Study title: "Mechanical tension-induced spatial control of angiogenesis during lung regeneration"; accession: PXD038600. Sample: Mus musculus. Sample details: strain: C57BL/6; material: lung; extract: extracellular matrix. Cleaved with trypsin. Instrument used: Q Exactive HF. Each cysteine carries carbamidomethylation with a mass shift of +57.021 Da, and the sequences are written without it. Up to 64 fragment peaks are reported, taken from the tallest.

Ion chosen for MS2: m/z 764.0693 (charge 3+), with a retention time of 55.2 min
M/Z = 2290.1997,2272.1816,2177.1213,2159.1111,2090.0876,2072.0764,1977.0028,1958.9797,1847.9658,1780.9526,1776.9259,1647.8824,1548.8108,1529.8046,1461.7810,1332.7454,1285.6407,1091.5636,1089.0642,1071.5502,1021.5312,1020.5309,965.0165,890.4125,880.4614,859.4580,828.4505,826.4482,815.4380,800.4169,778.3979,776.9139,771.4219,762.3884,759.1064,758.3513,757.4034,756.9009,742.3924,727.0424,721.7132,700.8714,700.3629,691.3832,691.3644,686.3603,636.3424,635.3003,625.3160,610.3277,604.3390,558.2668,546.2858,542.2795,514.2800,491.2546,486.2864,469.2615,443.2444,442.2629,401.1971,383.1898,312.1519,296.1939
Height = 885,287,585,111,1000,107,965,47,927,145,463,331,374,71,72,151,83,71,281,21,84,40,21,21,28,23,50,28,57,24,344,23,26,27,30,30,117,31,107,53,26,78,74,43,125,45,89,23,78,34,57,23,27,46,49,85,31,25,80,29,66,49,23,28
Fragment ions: 296.1939: b3-18, 442.2629: int ELKA, 443.2444: b4, 486.2864: a5, 491.2546: y4, 514.2800: b5, 546.2858: y10^2, 604.3390: y5, 610.3277: y11^2, 625.3160: b6-18, 691.3644: y6, 700.3629: b13^2, 742.3924: b7, 756.9009: b14^2, 778.3979: y7, 800.4169: b15^2, 815.4380: y15-18^2, 880.4614: y16-17^2, 1020.5309: y9, 1071.5502: b10, 1089.0642: y20^2, 1091.5636: y10, 1332.7454: y12, 1461.7810: y13, 1548.8108: y14, 1647.8824: y15, 1776.9259: y16, 1847.9658: y17, 1958.9797: y18-18, 1977.0028: y18, 2072.0764: y19-18, 2090.0876: y19, 2159.1111: y20-18, 2177.1213: y20, 2290.1997: precursor
Candidates: {"LSLEAEVSELKAELSSLQTSR": "99%"}
Mods: none
Molecular formula: C97H168N26O37
Intensity explained: 82%
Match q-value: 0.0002
From protein: Myosin-14 (Myh14, Q6URW6)
Order taken from the database: Q18-R21